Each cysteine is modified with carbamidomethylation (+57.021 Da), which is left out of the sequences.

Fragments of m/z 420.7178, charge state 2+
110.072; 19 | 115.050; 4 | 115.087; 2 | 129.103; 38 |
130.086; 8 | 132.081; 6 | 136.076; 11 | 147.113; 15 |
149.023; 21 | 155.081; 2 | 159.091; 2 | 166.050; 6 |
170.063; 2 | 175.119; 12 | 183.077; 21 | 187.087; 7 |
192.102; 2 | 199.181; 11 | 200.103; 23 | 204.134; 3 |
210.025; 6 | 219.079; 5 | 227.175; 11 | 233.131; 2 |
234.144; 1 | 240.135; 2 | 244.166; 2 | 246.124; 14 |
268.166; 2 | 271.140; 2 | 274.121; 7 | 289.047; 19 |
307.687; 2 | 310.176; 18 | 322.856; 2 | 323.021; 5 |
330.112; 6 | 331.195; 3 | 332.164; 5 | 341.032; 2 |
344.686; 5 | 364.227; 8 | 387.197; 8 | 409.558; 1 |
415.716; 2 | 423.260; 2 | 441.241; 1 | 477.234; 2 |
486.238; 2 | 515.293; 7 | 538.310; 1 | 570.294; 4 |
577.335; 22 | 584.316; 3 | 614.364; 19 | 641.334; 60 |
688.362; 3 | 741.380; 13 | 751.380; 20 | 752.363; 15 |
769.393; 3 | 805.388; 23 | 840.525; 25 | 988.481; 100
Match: AQAM[Oxidation]IYK [99%]
PTMs: oxidation on M4; Theoretical neutral mass: 839.4211 Da; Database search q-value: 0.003; Taxon: Homo sapiens; Observed mass: 839.421 Da; Residues the ladder does not order: none
Peaks accounted for: y5 = 641.33, y1-H2O = 129.10, b2 = 200.10, y5-CH4SO = 577.34, b2-NH3 = 183.08, y2 = 310.18, y1 = 147.11, y6-NH3 = 752.36, imm Y = 136.08, y1-NH3 = 130.09, int AM[Oxidation]I = 332.16, y4 = 570.29, y6 = 769.39, y3 = 423.26, b3 = 271.14

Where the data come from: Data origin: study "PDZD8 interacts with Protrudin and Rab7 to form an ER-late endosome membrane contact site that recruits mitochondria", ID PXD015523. Organism: Homo sapiens. The sample: strain: HCT116; material: cells; treatment: DSP crosslinking; extract: immunoprecipitation, on-bead tryptic digest. Digestion enzyme: trypsin. The data come from Q Exactive Plus. Fragment m/z values are singly charged equivalents where a charge could be assigned, and as recorded otherwise.